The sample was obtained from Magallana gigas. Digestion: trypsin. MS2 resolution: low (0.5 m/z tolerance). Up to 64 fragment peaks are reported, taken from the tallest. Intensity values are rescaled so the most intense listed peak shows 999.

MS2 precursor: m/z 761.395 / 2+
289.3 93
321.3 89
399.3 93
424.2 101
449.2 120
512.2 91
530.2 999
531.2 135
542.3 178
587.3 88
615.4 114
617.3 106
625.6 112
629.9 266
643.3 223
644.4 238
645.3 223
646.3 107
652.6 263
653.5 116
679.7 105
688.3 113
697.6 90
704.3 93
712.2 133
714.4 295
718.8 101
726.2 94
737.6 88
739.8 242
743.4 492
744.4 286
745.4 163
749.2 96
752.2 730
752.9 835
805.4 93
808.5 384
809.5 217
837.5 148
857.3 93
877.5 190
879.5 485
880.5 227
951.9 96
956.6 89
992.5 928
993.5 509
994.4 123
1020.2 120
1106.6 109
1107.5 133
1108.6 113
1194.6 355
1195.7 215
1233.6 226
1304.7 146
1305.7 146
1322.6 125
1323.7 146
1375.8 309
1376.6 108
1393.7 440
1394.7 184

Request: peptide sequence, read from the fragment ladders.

The neutral mass of the precursor (m/z 761.395, 2+) is 1520.775 Da.

From a start of water plus a proton (19.018), the y ions read from the C-terminal end:
y 289.3: +270.3 = perhaps N + R (order unknown)
y 645.3: +356.0 = a gap (residues unknown)
y 808.5: +163.2 = Y
y 879.5: +71.0 = A
y 1107.5: +228.0 = perhaps D + L/I, or E + V, or M + P, or N + N (order unknown)
y 1194.6: +87.1 = S
y 1322.6: +128.0 = K/Q
y 1393.7: +71.1 = A
From the last y ion to the whole peptide (MH+): 128.1 = K/Q

The b-ion series, read from the N-terminus, with a start of 1.007 (one proton):
b 643.3: +642.3 = a gap (residues unknown)
b 714.4: +71.1 = A
b 877.5: +163.1 = Y
b 1233.6: +356.1 = a gap (residues unknown)
b 1304.7: +71.1 = A
b 1375.8: +71.1 = A
Step from the final b ion to the whole peptide (MH+ - H2O): 128.0 = K/Q

Combined: (K/Q)A(K/Q)S[228.0]AY[356.1]AA(K/Q). These steps give only the mass of each gap.

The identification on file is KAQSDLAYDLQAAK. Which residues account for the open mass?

- DL: calculated 228.111, observed 228.0
- DLQ: calculated 356.170, observed 356.1
Its calculated mass is 1520.783 Da, and the precursor gives 1520.775.

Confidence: probable
Labelled peaks:
y3: 289.3
y4-H2O: 399.3
b5-H2O: 512.2
b5 or y5: 530.2
a6: 615.4
b11^2+: 617.3
b6: 643.3
y6: 645.3
y6 M+1: 646.3
b13^2+ or y13-H2O^2+: 688.3
y13^2+: 697.6
b7: 714.4
precursor-H2O^2+: 752.2
y7: 808.5
y7 M+1: 809.5
b8: 877.5
y8: 879.5
y8 M+1: 880.5
y9 or b9: 992.5
y10: 1107.5
y10 M+1: 1108.6
y11: 1194.6
y11 M+1: 1195.7
b11: 1233.6
b12: 1304.7
y12: 1322.6
b13: 1375.8
y13: 1393.7
y13 M+1: 1394.7